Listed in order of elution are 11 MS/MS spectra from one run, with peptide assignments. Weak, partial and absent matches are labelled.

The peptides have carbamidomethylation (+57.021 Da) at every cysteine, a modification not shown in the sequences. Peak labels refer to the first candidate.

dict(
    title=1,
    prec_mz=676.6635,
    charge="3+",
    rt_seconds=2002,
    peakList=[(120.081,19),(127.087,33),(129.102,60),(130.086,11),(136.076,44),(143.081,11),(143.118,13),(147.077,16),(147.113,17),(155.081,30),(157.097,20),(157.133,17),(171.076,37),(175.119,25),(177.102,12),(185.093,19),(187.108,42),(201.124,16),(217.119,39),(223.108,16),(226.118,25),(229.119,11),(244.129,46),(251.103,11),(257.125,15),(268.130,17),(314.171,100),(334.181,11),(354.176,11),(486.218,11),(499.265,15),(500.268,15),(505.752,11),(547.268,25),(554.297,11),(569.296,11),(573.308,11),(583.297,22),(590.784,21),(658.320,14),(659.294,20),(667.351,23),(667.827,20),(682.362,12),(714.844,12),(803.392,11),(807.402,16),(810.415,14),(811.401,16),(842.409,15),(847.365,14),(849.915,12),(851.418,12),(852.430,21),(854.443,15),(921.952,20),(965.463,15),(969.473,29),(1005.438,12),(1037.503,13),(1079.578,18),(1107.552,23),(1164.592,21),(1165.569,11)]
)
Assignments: {"y1 +R": 175.119, "y5": 583.297, "y6 +V": 682.362, "y8 +TA": 854.443, "y9 +D": 969.473, "y13++": 714.844, "y17++": 921.952, "y18++ +S": 965.463, "b2 +PS": 185.093, "b5 +TEA": 486.218, "y10-H2O": 1079.578, "b3-H2O": 268.130, "a2": 157.097}
Top candidate: PSTEAIDDTKDTAVSHSPR selected as M+1
P(correct): 0.99

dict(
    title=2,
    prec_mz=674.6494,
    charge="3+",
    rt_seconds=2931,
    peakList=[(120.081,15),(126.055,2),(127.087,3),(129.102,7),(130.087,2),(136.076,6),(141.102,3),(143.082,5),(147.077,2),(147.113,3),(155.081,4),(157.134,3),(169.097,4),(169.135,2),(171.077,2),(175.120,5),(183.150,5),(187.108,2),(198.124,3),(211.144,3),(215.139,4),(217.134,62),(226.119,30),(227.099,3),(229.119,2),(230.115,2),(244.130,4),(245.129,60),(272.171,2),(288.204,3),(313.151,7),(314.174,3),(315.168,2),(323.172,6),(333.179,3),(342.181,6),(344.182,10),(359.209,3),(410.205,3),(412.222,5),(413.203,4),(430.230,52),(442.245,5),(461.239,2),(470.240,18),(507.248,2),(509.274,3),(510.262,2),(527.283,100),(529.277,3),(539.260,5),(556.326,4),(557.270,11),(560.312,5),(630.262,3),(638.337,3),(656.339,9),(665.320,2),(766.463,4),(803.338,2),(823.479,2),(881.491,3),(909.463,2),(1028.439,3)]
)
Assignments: none made
Top candidate: unidentified

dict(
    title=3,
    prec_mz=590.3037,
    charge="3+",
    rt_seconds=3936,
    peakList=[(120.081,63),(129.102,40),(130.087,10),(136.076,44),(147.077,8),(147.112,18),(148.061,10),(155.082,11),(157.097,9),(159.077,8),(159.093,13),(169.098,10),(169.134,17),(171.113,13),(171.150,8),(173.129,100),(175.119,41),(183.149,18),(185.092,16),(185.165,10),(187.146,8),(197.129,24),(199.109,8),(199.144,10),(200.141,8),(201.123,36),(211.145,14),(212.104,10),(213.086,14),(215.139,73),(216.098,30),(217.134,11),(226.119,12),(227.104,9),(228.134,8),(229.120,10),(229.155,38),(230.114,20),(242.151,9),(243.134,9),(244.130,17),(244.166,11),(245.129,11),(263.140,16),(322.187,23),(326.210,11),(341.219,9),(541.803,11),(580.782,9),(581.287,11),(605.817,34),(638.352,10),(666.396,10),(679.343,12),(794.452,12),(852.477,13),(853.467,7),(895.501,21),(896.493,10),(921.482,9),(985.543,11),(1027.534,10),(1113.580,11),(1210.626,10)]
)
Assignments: {"y1 +R": 175.119, "y5": 666.396, "y6 +Q": 794.452, "y7 +T": 895.501, "y9 +SM": 1113.580, "y10 +P": 1210.626, "y10++": 605.817, "b2 +SI": 201.123, "y3-NH3++": 200.141, "a2": 173.129, "immonium Y": 136.076}
Top candidate: SIELDPSMTQSYIKR selected as M+1
P(correct): 0.99

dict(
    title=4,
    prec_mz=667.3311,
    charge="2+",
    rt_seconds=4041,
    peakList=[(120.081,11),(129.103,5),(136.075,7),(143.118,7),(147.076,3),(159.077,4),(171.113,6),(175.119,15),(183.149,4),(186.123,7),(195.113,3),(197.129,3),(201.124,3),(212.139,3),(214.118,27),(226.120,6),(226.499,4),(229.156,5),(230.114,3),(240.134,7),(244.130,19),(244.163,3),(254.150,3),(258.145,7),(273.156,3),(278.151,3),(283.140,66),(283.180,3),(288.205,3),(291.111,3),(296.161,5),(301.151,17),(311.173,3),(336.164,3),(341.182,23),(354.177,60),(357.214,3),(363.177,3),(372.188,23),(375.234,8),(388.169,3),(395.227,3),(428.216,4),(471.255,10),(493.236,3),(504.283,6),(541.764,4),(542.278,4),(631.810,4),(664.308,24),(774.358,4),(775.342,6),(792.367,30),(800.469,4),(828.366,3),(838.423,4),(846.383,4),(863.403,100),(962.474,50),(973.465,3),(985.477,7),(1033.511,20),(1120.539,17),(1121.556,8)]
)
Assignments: {"y1 +R": 175.119, "y2 +L": 288.205, "y3 +S": 375.234, "y4 +E": 504.283, "y5 +C": 664.308, "y6 +Q": 792.367, "y7 +A": 863.403, "y8 +V": 962.474, "y9 +A": 1033.511, "y10 +S": 1120.539, "b2 +(+43.01)-GL": 214.118, "b3 +S": 301.151, "b4 +A": 372.188, "b5 +V": 471.255, "y6-H2O": 774.358, "y6-NH3": 775.342, "y6-NH3++": 388.169, "y7-NH3": 846.383, "b3-H2O": 283.140, "b4-H2O": 354.177, "a2": 186.123, "a3": 273.156, "AV-CO internal": 143.118, "SA internal": 159.077, "AV internal": 171.113, "LS internal": 201.124, "SAV-H2O internal": 240.134, "SAV internal": 258.145}
Top candidate: (+43.01)-GLSAVAQCESLR
P(correct): 0.85

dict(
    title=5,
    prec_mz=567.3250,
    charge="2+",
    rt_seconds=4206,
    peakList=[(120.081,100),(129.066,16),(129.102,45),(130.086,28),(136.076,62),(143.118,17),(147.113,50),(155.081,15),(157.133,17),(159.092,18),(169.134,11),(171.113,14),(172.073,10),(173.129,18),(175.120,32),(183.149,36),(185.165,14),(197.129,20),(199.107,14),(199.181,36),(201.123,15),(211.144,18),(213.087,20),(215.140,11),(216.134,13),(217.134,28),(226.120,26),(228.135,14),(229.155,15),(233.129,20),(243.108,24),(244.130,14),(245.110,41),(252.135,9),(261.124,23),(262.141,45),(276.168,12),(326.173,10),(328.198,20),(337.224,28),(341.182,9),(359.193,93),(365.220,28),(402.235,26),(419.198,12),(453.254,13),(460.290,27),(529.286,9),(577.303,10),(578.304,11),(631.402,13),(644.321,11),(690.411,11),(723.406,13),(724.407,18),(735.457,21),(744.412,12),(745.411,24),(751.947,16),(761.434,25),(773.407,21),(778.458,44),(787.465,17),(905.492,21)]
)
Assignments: {"y1 +R": 175.120, "y2 +T": 276.168, "y4 +AI": 460.290, "y6 +FK(+43.01)": 778.458, "b2 +GA": 129.066, "b4 +GG": 243.108, "b8": 745.411, "y6-NH3": 761.434, "GGI internal": 228.135, "immonium F": 120.081}
Top candidate: GAGGIFK(+43.01)AITR
P(correct): 0.90

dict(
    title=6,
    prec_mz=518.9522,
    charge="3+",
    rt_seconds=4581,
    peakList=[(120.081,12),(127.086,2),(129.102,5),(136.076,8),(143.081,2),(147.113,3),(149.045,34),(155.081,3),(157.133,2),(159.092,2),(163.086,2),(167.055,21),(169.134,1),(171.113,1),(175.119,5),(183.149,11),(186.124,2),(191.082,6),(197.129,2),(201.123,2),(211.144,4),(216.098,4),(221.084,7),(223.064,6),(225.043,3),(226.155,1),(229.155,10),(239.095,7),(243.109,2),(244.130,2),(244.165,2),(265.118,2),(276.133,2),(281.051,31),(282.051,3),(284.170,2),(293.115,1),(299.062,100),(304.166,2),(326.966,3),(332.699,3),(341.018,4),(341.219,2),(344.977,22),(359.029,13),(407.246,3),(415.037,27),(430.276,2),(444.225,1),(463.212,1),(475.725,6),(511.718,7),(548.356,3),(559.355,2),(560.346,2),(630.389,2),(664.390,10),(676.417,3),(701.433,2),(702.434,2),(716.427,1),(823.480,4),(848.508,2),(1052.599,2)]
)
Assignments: {"y1 +R": 175.119, "y4 +AIA": 430.276, "y5++ +H": 284.170, "y6 +P": 664.390, "y6++": 332.699, "y8 +AL": 848.508, "y10 +GF": 1052.599, "b2 +PI": 211.144, "a2": 183.149, "immonium F": 120.081, "immonium Y": 136.076}
Top candidate: PIYEGFALPHAIAR
P(correct): 0.80

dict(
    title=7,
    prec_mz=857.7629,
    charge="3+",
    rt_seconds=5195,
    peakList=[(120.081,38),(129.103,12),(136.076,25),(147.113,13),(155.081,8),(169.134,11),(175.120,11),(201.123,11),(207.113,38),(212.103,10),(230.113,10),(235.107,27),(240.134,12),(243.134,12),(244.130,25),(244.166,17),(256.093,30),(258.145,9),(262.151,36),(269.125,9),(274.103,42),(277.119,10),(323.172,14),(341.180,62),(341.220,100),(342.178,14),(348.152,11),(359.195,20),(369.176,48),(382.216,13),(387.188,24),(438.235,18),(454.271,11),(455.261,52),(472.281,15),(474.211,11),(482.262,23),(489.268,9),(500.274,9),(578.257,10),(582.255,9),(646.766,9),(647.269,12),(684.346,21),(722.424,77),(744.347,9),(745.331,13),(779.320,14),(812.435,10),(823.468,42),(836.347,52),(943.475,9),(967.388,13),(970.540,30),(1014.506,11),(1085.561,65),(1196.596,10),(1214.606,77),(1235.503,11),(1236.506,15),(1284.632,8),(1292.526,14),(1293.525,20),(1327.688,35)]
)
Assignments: {"y1 +K": 147.113, "y4 +VNE": 489.268, "y7 +SHV": 812.435, "y8 +M": 943.475, "y9 +A": 1014.506, "y10 +A": 1085.561, "y13 +GAA": 1284.632, "b2 +AY": 235.107, "y1-H2O": 129.103, "y2-H2O": 258.145, "b10-NH3++": 578.257, "a2": 207.113, "immonium F": 120.081, "immonium Y": 136.076}
Top candidate: AYINTNHPNFLGAAAAMSHVVNEK selected as M+2
P(correct): 0.90

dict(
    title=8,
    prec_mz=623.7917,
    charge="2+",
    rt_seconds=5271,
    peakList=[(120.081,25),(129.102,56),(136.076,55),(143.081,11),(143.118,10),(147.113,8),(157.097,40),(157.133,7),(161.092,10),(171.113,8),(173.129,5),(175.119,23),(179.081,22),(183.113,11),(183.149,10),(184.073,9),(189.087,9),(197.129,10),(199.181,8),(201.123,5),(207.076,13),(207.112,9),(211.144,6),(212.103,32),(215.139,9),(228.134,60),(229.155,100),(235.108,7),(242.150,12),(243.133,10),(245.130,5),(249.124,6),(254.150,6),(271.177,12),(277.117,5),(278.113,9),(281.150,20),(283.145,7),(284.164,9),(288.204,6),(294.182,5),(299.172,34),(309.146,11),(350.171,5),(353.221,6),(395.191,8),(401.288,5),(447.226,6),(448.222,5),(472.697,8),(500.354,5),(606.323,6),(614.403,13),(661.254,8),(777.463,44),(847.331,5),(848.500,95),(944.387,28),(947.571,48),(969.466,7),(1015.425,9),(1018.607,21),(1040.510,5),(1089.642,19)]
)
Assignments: {"y1 +K": 147.113, "y2 +F": 294.182, "y8": 969.466, "y9 +A": 1040.510, "b1 +(+43.01)-Y": 207.076, "b2 +A": 278.113, "y1-H2O": 129.102, "a1": 179.081, "immonium F": 120.081, "immonium Y": 136.076}
Top candidate: (+43.01)-YAADNDLFFK
P(correct): 0.40

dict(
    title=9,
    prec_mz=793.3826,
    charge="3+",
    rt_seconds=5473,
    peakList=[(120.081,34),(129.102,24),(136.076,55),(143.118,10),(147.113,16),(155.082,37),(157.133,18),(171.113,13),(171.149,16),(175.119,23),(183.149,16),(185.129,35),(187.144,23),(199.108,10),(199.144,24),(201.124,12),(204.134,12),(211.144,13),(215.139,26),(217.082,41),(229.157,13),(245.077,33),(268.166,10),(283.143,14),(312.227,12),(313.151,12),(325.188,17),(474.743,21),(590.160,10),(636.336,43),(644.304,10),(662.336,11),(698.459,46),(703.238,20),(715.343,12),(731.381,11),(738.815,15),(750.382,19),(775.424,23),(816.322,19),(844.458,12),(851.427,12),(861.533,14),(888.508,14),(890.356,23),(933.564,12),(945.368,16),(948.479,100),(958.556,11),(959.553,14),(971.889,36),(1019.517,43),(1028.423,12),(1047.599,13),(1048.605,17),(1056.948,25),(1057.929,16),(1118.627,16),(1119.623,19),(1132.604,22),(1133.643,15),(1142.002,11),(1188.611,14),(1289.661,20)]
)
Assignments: none made
Top candidate: not identified

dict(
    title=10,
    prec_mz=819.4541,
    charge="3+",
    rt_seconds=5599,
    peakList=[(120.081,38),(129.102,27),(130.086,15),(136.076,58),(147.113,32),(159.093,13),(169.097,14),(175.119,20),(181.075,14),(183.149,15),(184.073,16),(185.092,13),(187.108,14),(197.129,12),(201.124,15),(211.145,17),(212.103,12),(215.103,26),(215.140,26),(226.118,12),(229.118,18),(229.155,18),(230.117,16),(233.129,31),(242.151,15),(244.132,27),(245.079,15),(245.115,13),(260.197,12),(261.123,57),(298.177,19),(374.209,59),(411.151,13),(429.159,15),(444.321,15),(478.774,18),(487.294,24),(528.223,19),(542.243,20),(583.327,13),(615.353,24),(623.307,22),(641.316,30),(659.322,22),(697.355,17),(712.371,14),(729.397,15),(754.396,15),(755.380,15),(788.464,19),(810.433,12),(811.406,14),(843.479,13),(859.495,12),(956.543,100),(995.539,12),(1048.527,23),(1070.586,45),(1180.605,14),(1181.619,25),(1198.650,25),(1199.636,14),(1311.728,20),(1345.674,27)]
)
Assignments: none made
Top candidate: unknown

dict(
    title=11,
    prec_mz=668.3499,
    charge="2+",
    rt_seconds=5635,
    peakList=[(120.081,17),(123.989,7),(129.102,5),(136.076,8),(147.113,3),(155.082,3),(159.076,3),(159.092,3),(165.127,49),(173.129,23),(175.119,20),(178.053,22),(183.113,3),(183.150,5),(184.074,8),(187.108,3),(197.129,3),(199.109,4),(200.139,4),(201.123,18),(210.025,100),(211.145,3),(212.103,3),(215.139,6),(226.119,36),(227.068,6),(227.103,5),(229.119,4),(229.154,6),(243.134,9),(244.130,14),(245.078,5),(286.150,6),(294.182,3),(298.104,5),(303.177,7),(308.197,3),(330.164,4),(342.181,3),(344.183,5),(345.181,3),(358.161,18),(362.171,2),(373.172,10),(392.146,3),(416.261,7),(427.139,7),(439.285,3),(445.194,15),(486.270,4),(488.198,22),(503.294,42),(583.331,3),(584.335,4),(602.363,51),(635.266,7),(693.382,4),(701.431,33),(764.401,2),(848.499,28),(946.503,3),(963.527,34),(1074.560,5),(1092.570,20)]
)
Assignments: {"y1 +R": 175.119, "y2 +Q": 303.177, "y3 +L": 416.261, "y4 +S": 503.294, "y5 +V": 602.363, "y6 +V": 701.431, "y7 +F": 848.499, "y8 +D": 963.527, "y9 +E": 1092.570, "b2 +(+43.01)-SL": 244.130, "b3 +E": 373.172, "b4 +D": 488.198, "b5 +F": 635.266, "y2-NH3": 286.150, "y4-NH3": 486.270, "y8-NH3": 946.503, "y9-H2O": 1074.560, "b2-H2O": 226.119, "a3": 345.181, "SL-CO internal": 173.129, "SL-H2O internal": 183.113, "VS internal": 187.108, "SL internal": 201.123, "LE-CO internal": 215.139, "ED-H2O internal": 227.068, "LE internal": 243.134, "ED internal": 245.078, "LED internal": 358.161, "DFV internal": 362.171, "EDF internal": 392.146, "immonium F": 120.081}
Top candidate: (+43.01)-SLEDFVVSLQR
P(correct): 0.90

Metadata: In terms of species, the sample is from Sporothrix sp. EVs lyophilized, bead-lysed in 8 M urea, reduced (DTT), alkylated (iodoacetamide), trypsin-digested, stage-tip desalted; nanoLC C18 90-min gradient on Orbitrap Exploris 480, DDA with HCD. Protein cleavage by trypsin. Spectra were recorded on Orbitrap Exploris 480 using HCD fragmentation.